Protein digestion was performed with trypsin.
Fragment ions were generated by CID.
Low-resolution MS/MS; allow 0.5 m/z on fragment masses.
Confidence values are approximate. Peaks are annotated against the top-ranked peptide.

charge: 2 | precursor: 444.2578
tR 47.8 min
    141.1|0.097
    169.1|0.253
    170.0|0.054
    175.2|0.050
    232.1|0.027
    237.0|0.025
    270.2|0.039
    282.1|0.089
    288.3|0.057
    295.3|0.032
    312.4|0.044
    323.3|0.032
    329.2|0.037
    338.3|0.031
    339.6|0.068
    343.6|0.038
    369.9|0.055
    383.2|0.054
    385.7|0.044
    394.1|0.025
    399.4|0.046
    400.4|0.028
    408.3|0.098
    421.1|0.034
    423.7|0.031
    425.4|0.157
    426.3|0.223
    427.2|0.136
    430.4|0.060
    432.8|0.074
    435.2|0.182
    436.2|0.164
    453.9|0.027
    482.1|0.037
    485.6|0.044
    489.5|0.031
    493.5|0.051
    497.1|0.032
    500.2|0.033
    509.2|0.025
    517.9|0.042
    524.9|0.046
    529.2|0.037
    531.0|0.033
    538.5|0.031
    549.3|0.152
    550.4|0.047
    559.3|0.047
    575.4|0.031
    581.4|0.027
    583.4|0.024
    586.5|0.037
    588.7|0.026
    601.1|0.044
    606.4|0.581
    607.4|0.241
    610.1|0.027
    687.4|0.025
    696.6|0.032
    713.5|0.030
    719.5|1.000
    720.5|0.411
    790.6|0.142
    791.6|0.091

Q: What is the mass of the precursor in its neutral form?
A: From (m/z − 1.00728) × 2 we get 886.501 Da.

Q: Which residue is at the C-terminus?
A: Residue: arginine (R).

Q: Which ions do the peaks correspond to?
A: 175.2: y1, 288.3: y2, 549.3: y4, 606.4: y5, 719.5: y6, 790.6: y7, 169.1: b2, 282.1: b3, 713.5: b7, 270.2: y2-H2O, 583.4: b6-NH3, 141.1: a2, 425.4: a5, 550.4: y4 isotope, 607.4: y5 isotope, 720.5: y6 isotope, 791.6: y7 isotope

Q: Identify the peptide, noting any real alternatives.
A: PAIGNFLR (prob. 99%)

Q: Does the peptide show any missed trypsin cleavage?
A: Zero.